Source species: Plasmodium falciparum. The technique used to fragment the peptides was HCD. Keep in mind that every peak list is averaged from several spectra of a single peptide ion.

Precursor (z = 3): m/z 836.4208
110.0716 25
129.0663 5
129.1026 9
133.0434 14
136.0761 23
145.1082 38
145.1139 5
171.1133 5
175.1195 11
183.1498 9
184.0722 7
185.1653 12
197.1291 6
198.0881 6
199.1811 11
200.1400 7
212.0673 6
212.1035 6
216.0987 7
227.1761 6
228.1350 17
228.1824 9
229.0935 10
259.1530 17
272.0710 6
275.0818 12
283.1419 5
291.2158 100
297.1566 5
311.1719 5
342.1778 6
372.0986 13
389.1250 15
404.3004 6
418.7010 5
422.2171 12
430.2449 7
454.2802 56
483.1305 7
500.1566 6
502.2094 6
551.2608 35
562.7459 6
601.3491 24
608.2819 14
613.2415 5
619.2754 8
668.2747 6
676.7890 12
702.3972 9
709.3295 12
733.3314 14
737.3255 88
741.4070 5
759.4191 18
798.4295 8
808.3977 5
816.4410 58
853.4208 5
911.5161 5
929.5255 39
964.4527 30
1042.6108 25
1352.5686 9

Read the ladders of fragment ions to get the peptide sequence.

For the precursor at m/z 836.4208 in charge state 3+, the neutral mass is 2506.241 Da.

y series, read from the C-terminus, beginning at water plus a proton (19.018):
y1 291.2158: +272.1980 = K(+144.10)
y2 454.2802: +163.0644 = Y
y3 601.3491: +147.0689 = F
y4 702.3972: +101.0481 = T
y5 759.4191: +57.0219 = G
y6 816.4410: +57.0219 = G
y7 929.5255: +113.0845 = L/I
y8 1042.6108: +113.0853 = L/I
Delta (MH+ - last y): 1464.64 = a gap, not read here

b ladder, read from the N-terminal end, beginning with a proton (1.007):
b1 259.1530: +258.1457 = N with the terminal +144.10
b2 422.2171: +163.0641 = Y
b3 551.2608: +129.0437 = E
b4 608.2819: +57.0211 = G
b5 737.3255: +129.0436 = E
b7 964.4527: +227.1272 = a gap (could be A + R, or L/I + N, or Q + V, in either order)
b? 1352.5686: +388.1159 = a gap, not read here

The complement of y 1042.6108 lies 113.08 from b 1352.5686: L/I

These singly charged ions give only part of the sequence: [+144.1021]-NYEGE<227.1272><388.1159>LLLGGTFYK[+144.1021]. Read L as L or I.

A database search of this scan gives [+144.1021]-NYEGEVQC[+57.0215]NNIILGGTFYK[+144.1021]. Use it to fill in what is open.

Gap 227.1272 -> VQ (227.127)
Gap 388.1159 -> C[+57.0215]NN (388.117)
Whole peptide: calculated 2506.241 Da, measured 2506.241.

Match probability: 0.99
Marked peaks: y1 (291.2158), b5 (737.3255), y6 (816.4410), y2 (454.2802), y7 (929.5255), intact tag (145.1082), b3 (551.2608), b7 (964.4527), y8 (1042.6108), y3 (601.3491), Y immonium (136.0761), y5 (759.4191), b1 (259.1530), internal VQ (228.1350), internal C[+57.0215]NN (389.1250), b4 (608.2819), C(cam) immonium (133.0434), b2 (422.2171), internal C[+57.0215]N (275.0818), a5 (709.3295), internal II-CO (199.1811), internal NN (229.0935), b10 (1352.5686), y4 (702.3972), y6-H2O (798.4295), internal VQ-CO (200.1400), internal GGT (216.0987), internal NNI (342.1778), internal II (227.1761), internal VQC[+57.0215]N (502.2094), internal GGT-H2O (198.0881), y7-H2O (911.5161), internal LG (171.1133), y5-H2O (741.4070)